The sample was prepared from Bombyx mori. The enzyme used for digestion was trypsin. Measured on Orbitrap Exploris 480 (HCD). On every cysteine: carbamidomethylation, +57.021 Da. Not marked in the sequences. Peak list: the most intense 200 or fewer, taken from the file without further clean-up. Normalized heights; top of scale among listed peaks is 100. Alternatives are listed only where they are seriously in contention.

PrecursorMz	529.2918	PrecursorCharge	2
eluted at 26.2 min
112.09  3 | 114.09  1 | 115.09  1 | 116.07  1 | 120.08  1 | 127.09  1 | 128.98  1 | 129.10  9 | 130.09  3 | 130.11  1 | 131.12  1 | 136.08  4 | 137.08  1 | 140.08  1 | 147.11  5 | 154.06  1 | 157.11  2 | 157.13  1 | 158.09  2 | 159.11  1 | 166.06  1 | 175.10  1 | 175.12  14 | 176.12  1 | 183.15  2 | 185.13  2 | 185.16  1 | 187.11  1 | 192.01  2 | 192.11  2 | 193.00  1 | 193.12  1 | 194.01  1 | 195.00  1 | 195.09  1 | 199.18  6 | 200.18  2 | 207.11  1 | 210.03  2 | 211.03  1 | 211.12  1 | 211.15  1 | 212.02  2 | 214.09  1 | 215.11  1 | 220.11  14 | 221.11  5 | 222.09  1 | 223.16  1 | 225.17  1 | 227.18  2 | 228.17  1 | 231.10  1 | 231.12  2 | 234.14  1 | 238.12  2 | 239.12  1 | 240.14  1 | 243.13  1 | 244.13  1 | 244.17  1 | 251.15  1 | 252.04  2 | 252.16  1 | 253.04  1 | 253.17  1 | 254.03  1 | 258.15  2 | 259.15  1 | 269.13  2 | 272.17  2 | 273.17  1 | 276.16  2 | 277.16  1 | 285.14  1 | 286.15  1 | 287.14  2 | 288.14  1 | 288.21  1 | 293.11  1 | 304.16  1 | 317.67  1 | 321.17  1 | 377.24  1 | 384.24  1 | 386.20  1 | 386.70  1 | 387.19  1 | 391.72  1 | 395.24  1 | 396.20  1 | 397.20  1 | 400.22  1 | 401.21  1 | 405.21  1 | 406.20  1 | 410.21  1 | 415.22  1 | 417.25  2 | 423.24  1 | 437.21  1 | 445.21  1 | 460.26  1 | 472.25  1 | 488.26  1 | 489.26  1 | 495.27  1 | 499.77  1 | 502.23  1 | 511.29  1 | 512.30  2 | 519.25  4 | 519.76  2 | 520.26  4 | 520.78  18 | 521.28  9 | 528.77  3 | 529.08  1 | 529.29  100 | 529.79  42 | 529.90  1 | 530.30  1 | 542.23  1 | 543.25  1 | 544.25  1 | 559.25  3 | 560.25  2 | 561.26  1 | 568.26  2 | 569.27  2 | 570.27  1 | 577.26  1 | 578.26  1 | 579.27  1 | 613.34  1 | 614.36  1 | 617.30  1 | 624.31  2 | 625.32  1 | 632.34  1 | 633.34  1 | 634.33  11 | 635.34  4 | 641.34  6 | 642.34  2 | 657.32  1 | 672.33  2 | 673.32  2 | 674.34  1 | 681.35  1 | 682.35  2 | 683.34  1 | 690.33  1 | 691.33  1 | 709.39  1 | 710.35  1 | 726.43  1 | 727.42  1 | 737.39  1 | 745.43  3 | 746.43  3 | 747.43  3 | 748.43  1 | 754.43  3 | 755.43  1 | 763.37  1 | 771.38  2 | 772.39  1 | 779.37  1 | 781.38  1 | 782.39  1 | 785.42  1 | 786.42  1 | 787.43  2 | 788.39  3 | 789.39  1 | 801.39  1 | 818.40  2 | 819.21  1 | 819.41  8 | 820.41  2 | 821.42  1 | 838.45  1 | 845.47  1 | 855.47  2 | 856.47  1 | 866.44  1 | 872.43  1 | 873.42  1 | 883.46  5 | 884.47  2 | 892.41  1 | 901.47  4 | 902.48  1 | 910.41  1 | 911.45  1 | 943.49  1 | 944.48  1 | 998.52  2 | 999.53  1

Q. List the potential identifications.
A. RINQEIER
Chance of being right: 0.99
Lower-ranked matches: none found

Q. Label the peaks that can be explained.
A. 112.09: R-NH3 immonium, 157.11: y1-H2O, 158.09: y1-NH3, 175.12: y1, 176.12: y1 M+1, 253.17: b2-NH3, 286.15: y2-H2O, 287.14: y2-NH3, 304.16: y2, 321.17: b5^2+, 384.24: b3, 400.22: y3-NH3, 417.25: y3, 495.27: b4-NH3, 520.78: prec-NH3^2+, 521.28: prec-NH3^2+ M+1, 529.29: prec^2+, 529.79: prec^2+ M+1, 613.34: a5, 624.31: b5-NH3, 625.32: b5-NH3 M+1, 641.34: b5, 642.34: b5 M+1, 657.32: y5-NH3, 674.34: y5, 726.43: a6, 737.39: b6-NH3, 754.43: b6, 755.43: b6 M+1, 788.39: y6, 855.47: a7, 856.47: a7 M+1, 866.44: b7-NH3, 883.46: b7, 884.47: b7 M+1, 901.47: y7, 902.48: y7 M+1